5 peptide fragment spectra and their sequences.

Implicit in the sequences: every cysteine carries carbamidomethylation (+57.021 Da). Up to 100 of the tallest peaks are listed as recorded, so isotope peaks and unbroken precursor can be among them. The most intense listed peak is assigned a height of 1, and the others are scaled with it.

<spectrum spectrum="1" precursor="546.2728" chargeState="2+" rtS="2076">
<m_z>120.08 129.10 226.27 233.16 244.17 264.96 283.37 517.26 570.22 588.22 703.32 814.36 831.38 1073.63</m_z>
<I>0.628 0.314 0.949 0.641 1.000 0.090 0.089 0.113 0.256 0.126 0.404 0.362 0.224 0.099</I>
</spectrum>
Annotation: 244.17 is y(2); 517.26 is y(5); 703.32 is y(7); 831.38 is y(8); 129.10 is y(1)-H2O; 814.36 is y(8)-NH3; 233.16 is a(2); 120.08 is immonium F
Putative peptide: FLQGEGTDPK
Posterior probability: 90%
Alternatives: n/a
Mods: none
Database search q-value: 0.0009

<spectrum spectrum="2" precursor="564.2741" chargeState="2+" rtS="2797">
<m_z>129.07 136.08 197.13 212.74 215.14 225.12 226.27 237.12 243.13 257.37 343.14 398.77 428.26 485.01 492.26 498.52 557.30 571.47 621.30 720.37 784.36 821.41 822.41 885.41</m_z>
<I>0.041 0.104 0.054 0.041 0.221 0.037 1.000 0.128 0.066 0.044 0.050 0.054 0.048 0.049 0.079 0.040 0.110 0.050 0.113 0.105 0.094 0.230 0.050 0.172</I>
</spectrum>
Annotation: 492.26 is y(4); 621.30 is y(5); 784.36 is y(6); 885.41 is y(7); 243.13 is b(2); 428.26 is y(4)-CH4SO; 557.30 is y(5)-CH4SO; 720.37 is y(6)-CH4SO; 821.41 is y(7)-CH4SO; 225.12 is b(2)-H2O; 215.14 is a(2); 136.08 is immonium Y; 822.41 is y(7)-CH4SO isotope
Putative peptide: EITYEM[+15.9949]VAR
Posterior probability: 99%
Alternatives: n/a
Mods: oxidation on M6
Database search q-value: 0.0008

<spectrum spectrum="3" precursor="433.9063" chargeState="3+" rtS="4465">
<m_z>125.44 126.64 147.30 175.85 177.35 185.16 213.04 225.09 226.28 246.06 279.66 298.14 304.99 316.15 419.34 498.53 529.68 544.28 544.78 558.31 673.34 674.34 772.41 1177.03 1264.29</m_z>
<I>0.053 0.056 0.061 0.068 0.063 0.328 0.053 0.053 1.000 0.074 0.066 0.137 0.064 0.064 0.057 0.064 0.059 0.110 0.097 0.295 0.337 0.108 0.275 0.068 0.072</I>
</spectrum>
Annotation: 558.31 is y(4); 279.66 is y(4)(2+); 673.34 is y(5); 772.41 is y(6); 544.28 is y(9)(2+); 185.16 is a(2); 298.14 is int. IDS-H2O; 316.15 is int. IDS; 544.78 is y(9)(2+) isotope; 674.34 is y(5) isotope
Putative peptide: VIDSLVDHFVR
Posterior probability: 90%
Alternatives: n/a
Mods: none
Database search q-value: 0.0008

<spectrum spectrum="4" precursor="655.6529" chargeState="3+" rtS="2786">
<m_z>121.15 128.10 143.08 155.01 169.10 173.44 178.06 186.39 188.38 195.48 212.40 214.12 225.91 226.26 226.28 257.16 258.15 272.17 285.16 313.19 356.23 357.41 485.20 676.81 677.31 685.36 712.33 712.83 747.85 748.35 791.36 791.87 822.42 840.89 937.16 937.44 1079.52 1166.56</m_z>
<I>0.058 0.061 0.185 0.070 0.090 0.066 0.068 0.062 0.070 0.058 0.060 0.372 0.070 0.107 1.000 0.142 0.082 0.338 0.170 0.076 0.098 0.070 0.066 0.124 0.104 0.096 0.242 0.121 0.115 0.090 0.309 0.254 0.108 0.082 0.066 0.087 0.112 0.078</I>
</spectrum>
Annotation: 272.17 is y(2); 685.36 is y(7); 822.42 is y(8); 937.44 is y(9); 1079.52 is y(11); 1166.56 is y(12); 676.81 is y(14)(2+); 712.33 is y(15)(2+); 747.85 is y(16)(2+); 791.36 is y(17)(2+); 840.89 is y(18)(2+); 143.08 is b(2); 214.12 is b(3); 285.16 is b(4); 257.16 is a(4); 258.15 is int. AVS; 313.19 is int. AAAV; 677.31 is y(14)(2+) isotope; 712.83 is y(15)(2+) isotope; 748.35 is y(16)(2+) isotope; 791.87 is y(17)(2+) isotope
Putative peptide: AAAAVSAAGESAADHAAAAEPR
Posterior probability: 99%
Alternatives: n/a
Mods: none
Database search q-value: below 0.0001

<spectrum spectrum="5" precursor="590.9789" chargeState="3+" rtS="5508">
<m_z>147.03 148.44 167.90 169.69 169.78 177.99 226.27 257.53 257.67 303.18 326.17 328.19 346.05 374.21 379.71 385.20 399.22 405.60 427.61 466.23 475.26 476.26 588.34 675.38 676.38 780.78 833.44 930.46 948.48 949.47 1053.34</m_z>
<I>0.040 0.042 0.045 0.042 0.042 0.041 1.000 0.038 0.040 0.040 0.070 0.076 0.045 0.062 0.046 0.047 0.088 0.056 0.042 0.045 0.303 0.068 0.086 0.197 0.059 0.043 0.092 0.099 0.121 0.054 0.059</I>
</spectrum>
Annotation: 303.18 is y(3); 374.21 is y(4); 475.26 is y(5); 588.34 is y(6); 675.38 is y(7); 833.44 is y(9); 948.48 is y(10); 328.19 is b(3); 399.22 is b(4); 379.71 is y(8)-H2O(2+); 930.46 is y(10)-H2O; 466.23 is y(10)-NH3(2+); 326.17 is int. DPL; 476.26 is y(5) isotope; 676.38 is y(7) isotope; 949.47 is y(10) isotope
Putative peptide: VDIAVDPLDGTSLTAAGR
Posterior probability: 99%
Alternatives: n/a
Mods: none
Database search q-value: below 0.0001

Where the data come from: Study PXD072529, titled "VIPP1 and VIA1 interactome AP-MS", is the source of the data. Organisms in this study: Synechocystis sp. PCC 6803 and Chlamydomonas reinhardtii. Digitonin lysis, anti-VIPP1 (Protein A Dynabeads) or anti-FLAG M2 immunoprecipitation, SDS-PAGE, in-gel reduction, alkylation and trypsin digestion; nano-LC C18 with Orbitrap Exploris 480 FAIMS DDA or Orbitrap Astral DIA. The sample: extract: co-immunoprecipitation eluate, in-gel trypsin digest. For digestion, trypsin was used. The experiment used HCD for fragmentation.